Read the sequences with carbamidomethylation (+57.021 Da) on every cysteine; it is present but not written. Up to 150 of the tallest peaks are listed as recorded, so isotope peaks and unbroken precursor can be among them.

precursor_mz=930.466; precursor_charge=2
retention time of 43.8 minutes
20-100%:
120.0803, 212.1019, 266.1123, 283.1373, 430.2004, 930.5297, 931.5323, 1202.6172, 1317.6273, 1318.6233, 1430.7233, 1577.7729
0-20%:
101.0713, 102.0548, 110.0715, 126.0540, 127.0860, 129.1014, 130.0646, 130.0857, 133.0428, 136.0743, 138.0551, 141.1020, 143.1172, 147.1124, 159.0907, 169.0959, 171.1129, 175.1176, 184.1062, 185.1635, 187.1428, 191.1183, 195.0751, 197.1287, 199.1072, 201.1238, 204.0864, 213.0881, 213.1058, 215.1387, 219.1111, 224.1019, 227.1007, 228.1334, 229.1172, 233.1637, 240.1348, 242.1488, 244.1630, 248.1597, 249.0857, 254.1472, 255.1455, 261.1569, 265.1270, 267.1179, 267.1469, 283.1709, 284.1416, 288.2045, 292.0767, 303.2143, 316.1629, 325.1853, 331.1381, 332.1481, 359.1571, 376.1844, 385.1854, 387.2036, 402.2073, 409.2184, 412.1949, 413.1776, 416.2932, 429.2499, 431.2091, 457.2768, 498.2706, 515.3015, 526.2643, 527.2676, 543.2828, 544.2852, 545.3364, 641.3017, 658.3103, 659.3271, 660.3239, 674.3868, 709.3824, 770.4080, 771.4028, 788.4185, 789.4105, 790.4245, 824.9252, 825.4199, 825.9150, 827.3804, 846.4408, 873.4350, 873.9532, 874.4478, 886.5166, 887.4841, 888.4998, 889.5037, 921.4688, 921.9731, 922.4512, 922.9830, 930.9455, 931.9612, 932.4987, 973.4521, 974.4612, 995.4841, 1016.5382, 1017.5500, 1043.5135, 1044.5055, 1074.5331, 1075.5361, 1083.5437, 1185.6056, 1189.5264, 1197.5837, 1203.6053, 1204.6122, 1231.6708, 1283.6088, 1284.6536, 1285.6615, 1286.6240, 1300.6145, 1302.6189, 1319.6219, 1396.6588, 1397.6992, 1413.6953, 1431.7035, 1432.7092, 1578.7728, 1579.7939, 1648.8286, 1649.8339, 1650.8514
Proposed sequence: NPAFLDWEVNEELRK (prob. 0.99)
Modified residues: none
Molecular formula: C84H126N22O26
Calculated monoisotopic mass: 1858.9214 Da
Bond coverage: 14 of 14
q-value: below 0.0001
Peak annotations: y1 +K 147.1124; y2 +R 303.2143; y3 +L 416.2932; y4 +E 545.3364; y5 +E 674.3868; y6 +N 788.4185; y7 +V 887.4841; y8 +E 1016.5382; y9 +W 1202.6172; y10 +D 1317.6273; y10^2+ 659.3271; y11 +L 1430.7233; y12 +F 1577.7729; y12^2+ 789.4105; y13 +A 1648.8286; y13^2+ 824.9252; y14^2+ +P 873.4350; b2 +NP 212.1019; b3 +A 283.1373; b4 +F 430.2004; b5 +L 543.2828; b6 +D 658.3103; b8 +WE 973.4521; y1-H2O 129.1014; y1-NH3 130.0857; y6-H2O 770.4080; y6-NH3 771.4028; y9-NH3 1185.6056; y10-NH3 1300.6145; y11-NH3 1413.6953; b2-NH3 195.0751; b3-H2O 265.1270; b3-NH3 266.1123; b4-H2O 412.1949; b4-NH3 413.1776; b5-NH3 526.2643; b6-NH3 641.3017; b7-NH3 827.3804; a2 184.1062; a3 255.1455; precursor-H2O^2+ 921.4688; precursor-NH3^2+ 921.9731; int. PA-CO 141.1020; int. PA 169.0959; int. AF-CO 191.1183; int. LD-CO 201.1238; int. AF 219.1111; int. LD 229.1172; int. FL-CO 233.1637; int. FL 261.1569; int. PAF 316.1629; int. FLD 376.1844; int. PAFL 429.2499; imm. E 102.0548; imm. F 120.0803; imm. W 159.0907; b2 13C 213.1058; b3-NH3 13C 267.1179; b3 13C 284.1416; b5-NH3 13C 527.2676; y13^2+ 13C 825.4199; y13^2+ 13C2 825.9150; y8 13C 1017.5500; y10 13C 1318.6233; y10 13C2 1319.6219; y12 13C 1578.7728; y13 13C 1649.8339

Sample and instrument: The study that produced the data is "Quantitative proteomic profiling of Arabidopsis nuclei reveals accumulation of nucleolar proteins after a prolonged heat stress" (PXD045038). The material is from Arabidopsis thaliana. Percoll-gradient nuclei isolation from seedlings; nuclear proteins stacked in SDS-PAGE gel, in-gel trypsin digestion; nanoAcquity nanoLC coupled to Q Exactive Plus, data-dependent acquisition, label-free XIC quantification (Proline). Cleaved with trypsin. Note that the instrument was Q Exactive Plus.